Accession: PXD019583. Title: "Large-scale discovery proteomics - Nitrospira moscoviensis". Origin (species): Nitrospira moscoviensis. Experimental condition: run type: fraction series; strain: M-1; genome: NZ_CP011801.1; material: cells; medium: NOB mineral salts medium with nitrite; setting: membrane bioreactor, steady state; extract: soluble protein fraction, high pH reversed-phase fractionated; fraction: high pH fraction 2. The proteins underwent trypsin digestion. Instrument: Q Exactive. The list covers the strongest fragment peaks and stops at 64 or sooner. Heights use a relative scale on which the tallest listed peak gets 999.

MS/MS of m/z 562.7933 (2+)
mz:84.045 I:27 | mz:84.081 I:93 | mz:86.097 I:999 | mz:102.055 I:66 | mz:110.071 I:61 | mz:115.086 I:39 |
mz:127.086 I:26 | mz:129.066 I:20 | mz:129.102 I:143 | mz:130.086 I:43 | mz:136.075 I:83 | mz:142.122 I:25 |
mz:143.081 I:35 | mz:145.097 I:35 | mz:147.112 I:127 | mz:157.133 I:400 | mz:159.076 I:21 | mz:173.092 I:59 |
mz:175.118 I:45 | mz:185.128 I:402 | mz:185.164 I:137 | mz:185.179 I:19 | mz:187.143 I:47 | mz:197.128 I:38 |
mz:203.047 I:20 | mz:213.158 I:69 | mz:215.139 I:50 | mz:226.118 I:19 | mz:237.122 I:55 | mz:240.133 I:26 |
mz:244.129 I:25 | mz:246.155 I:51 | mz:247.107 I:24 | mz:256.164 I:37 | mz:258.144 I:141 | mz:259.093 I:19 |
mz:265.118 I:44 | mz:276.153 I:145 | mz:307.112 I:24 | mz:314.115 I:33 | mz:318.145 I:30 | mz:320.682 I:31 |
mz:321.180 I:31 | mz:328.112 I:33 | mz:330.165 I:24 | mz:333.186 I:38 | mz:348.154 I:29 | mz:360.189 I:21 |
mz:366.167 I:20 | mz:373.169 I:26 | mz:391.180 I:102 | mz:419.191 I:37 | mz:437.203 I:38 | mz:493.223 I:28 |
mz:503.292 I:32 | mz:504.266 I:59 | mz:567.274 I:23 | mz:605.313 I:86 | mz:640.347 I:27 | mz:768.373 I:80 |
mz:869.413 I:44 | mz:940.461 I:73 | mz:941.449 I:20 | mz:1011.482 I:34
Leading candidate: LAATYTIDEK
Reliability: 0.99
PTMs: none; Formula: C50H81N11O18; Monoisotopic mass: 1123.5761 Da; Precursor error: -3.6 ppm; Explained intensity: 79%; Bonds covered: 8 of 9; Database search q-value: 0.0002; Protein match: Uncharacterized protein (NITMOv2_1002, A0A0K2G9A6); Protein positions: 447-456; Precursor neutral mass: 1123.572 Da
Ion assignments:
- y1 +K, 147.112
- y2 +E, 276.153
- y3 +D, 391.180
- y4 +I, 504.266
- y5 +T, 605.313
- y6 +Y, 768.373
- y7 +T, 869.413
- y8 +A, 940.461
- b2 +LA, 185.128
- b3 +A, 256.164
- y1-H2O, 129.102
- y1-NH3, 130.086
- y2-H2O, 258.144
- y3-H2O, 373.169
- a2, 157.133
- internal AA-CO, 115.086
- internal AA, 143.081
- internal AT-CO, 145.097
- internal AT, 173.092
- internal TI-CO, 187.143
- internal TI-H2O, 197.128
- internal TI, 215.139
- internal AAT-H2O, 226.118
- internal TY-CO, 237.122
- internal AAT, 244.129
- internal TY-H2O, 247.107
- internal TY, 265.118
- internal TID, 330.165
- internal ATYT, 437.203
- internal YTID, 493.223
- imm(E-H2O), 84.045
- imm(K-NH3), 84.081
- imm(L/I), 86.097
- imm(E), 102.055
- imm(Y), 136.075